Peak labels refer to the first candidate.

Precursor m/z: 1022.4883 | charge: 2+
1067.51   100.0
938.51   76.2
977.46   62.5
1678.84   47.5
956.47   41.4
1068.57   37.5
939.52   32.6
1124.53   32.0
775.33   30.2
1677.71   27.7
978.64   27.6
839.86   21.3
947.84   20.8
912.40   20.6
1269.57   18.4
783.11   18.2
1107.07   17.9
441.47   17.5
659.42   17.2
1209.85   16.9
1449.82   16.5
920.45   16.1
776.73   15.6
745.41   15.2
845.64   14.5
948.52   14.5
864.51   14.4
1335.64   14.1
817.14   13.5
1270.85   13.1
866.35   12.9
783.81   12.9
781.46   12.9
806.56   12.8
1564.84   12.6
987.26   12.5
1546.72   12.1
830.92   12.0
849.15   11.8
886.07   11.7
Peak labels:
| m/z | ion |
|---|---|
| 977.46 | y9 |
| 1269.57 | y11 |
| 775.33 | b6 |
| 938.51 | b7 |
| 1067.51 | b8 |
| 1124.53 | b9 |
| 1449.82 | b12 |
| 1564.84 | b13 |
| 783.11 | b13^2+ |
| 1677.71 | b14 |
| 956.47 | b16^2+ |
| 1546.72 | b13-18 |
| 920.45 | y8 or b7-18 |
| 939.52 | b7 isotope |
| 978.64 | y9 isotope |
| 1068.57 | b8 isotope |
First choice: YRVENLYEGPLDDIYAN (very strong, 99%)
Monoisotopic mass: 2042.9585 Da
Observed mass: 2042.962 Da
Peptide ends: one end was not made by the enzyme
Order not shown by the fragments: Y1-L6, P10-D12, Y15-A16

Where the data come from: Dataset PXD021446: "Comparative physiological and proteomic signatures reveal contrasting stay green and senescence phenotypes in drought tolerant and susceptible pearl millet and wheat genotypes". Organisms in this study: Triticum aestivum and [Pennisetum] glaucum subsp. monodii. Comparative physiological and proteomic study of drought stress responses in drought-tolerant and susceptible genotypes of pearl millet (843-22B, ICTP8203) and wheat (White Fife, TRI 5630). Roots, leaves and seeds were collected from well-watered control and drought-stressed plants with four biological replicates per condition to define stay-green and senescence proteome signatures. Recorded for this sample: extract: total protein, SDS-PAGE pre-fractionated, in-gel tryptic digest. Enzyme used for proteolysis: trypsin. Instrument = LTQ Orbitrap Elite; fragmentation = CID. Expect fragment mass errors of up to 0.5 m/z.